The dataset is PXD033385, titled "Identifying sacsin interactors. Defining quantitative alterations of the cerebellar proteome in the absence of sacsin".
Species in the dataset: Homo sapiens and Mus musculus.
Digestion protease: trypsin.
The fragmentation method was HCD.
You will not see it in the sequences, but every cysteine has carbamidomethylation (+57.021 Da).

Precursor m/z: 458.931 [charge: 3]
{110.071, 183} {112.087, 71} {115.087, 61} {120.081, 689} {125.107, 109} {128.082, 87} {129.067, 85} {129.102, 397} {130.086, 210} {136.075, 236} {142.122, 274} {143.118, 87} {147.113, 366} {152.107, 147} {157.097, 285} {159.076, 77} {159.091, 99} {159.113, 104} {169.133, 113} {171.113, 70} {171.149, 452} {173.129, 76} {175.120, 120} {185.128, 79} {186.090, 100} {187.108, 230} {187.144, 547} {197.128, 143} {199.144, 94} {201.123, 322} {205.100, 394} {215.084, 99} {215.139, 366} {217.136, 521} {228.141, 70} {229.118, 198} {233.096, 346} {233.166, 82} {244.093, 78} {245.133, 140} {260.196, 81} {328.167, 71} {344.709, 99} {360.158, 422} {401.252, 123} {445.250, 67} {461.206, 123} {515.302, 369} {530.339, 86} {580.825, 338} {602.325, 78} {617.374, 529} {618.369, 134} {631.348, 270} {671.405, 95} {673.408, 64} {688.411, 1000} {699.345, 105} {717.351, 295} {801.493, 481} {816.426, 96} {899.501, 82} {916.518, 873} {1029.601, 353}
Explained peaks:
immonium R-NH3 112.087
y1-H2O 129.102
y1-NH3 130.086
y1 147.113
AS internal 159.076
IA internal 185.128
a2 187.144
b2-H2O 197.128
LD-CO internal 201.123
TM-CO internal 205.100
TM-H2O internal 215.084
b2 215.139
ML-CO internal 217.136
LD internal 229.118
TM internal 233.096
ML internal 245.133
y2 260.196
b3-H2O 328.167
y6++ 344.709
MLD internal 360.158
y7++ 401.252
TMLD internal 461.206
y9++ 515.302
y4 530.339
y10++ 580.825
y5 617.374
y11++ 631.348
y6 688.411
y7 801.493
y8-NH3 899.501
y8 916.518
y9 1029.601
Sequence: LTMLDIASNRIK
Confidence: 99%
Runners-up: none
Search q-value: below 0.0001
Stretches of unproven order: N9-R10